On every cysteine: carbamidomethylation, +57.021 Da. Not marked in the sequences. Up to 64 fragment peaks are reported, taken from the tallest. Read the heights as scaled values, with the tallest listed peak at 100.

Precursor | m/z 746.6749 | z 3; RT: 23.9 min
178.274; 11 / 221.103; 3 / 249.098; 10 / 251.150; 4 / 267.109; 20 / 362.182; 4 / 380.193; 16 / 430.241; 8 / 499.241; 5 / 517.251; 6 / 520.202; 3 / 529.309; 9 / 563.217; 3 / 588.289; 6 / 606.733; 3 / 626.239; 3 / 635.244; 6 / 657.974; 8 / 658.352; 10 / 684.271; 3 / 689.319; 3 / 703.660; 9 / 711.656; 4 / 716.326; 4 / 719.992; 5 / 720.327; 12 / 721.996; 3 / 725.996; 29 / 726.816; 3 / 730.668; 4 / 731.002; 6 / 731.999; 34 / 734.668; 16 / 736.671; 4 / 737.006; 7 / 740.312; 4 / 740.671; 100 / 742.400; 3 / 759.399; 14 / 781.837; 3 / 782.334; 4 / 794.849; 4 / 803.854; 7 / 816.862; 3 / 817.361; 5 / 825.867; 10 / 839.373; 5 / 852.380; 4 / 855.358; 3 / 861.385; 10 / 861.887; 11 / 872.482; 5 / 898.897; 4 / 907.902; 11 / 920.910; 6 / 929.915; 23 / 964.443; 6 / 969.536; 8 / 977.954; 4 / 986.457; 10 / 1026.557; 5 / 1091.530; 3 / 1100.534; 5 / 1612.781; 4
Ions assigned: 430.241 is y4 | 529.309 is y5 +V | 658.352 is y6 +E | 759.399 is y7 +T | 872.482 is y8 +L | 969.536 is y9 +P | 1026.557 is y10 +G | 825.867 is y16^2+ | 861.385 is y17^2+ +A | 929.915 is y18^2+ +H | 986.457 is y19^2+ +L | 657.974 is y19^3+ | 703.660 is y20^3+ +H | 267.109 is b2 +EH | 380.193 is b3 +L | 517.251 is b4 +H | 588.289 is b5 +A | 563.217 is b10^2+ | 606.733 is b11^2+ +S | 635.244 is b12^2+ +G | 740.312 is b14^2+ +PL | 855.358 is b16^2+ +TE | 816.862 is y16-H2O^2+ | 817.361 is y16-NH3^2+ | 852.380 is y17-H2O^2+ | 920.910 is y18-H2O^2+ | 249.098 is b2-H2O | 362.182 is b3-H2O | 499.241 is b4-H2O | 626.239 is b12-H2O^2+ | 781.837 is b15-H2O^2+ | 740.671 is precursor-H2O^3+ | 251.150 is internal HL | 782.334 is b15-H2O^2+ 13C | 861.887 is y17^2+ 13C
Sequence: EHLHAPEEGSSGPLTEVGTPR and a calcium ion in place of two protons (+37.947 Da), position not fixed by the fragments
Confidence in the match: high, 90%
Species: Saccharomyces cerevisiae

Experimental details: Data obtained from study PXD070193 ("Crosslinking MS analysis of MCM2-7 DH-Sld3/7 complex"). Organism of origin: Saccharomyces cerevisiae. Recorded for this sample: run type: fraction series; material: purified MCM2-7 double hexamer-Sld3/Sld7 protein complex; treatment: BS3 crosslinking; dose: 5 mM BS3; extract: tryptic peptides, size exclusion enriched crosslinked peptides; fraction: SEC fraction 8. Cleaved with trypsin. Spectra were acquired on Orbitrap Fusion Lumos.